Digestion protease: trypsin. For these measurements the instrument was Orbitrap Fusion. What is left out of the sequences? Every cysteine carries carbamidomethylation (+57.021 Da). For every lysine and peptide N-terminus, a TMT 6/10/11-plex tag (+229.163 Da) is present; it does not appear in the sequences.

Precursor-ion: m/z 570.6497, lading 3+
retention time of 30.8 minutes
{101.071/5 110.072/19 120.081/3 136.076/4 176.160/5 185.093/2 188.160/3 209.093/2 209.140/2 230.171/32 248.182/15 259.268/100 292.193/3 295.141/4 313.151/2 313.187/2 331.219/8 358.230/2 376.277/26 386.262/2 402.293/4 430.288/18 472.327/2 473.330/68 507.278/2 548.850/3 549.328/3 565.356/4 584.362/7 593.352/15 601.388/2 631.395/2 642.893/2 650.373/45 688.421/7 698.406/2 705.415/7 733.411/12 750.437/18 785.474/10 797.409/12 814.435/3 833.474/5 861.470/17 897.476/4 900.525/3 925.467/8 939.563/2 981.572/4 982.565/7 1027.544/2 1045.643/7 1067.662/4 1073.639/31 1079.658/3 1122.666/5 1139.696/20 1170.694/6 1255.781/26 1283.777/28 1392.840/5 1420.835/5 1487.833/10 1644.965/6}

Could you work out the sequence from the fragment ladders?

For the precursor at m/z 570.6497 in charge state 3+, the neutral mass is 1708.927 Da.

y series, reading in from the C-terminus, initial value water plus a proton (19.018):
y1 376.277: +357.259 = K(+229.16)
y2 473.330: +97.053 = P
y3 601.388: +128.058 = Q
y4 688.421: +87.033 = S
y5 785.474: +97.053 = P
Delta mass, final y ion to intact peptide (MH+): 924.46 = a gap of unknown composition

For the b series, read from the N-terminus and start from a proton (1.007):
b1 331.219: +330.212 = T with the terminal +229.16
b2 430.288: +99.069 = V
b3 593.352: +163.064 = Y
b4 650.373: +57.021 = G
b5 797.409: +147.036 = M(+15.99)
b6 925.467: +128.058 = Q

We match the spectrum to TVYGM[Oxidation]QPSQPK, calculated mass 1708.922 Da.

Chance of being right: 0.99
Marked peaks:
376.277,y1
473.330,y2
601.388,y3
688.421,y4
785.474,y5
331.219,b1
430.288,b2
593.352,b3
650.373,b4
797.409,b5
925.467,b6
584.362,y3-NH3
733.411,b5-CH4SO
861.470,b6-CH4SO
402.293,a2
565.356,a3
897.476,a6
295.141,internal-QPS-H2O
313.151,internal-QPS
101.071,imm. Q
136.076,imm. Y
230.171,tag ion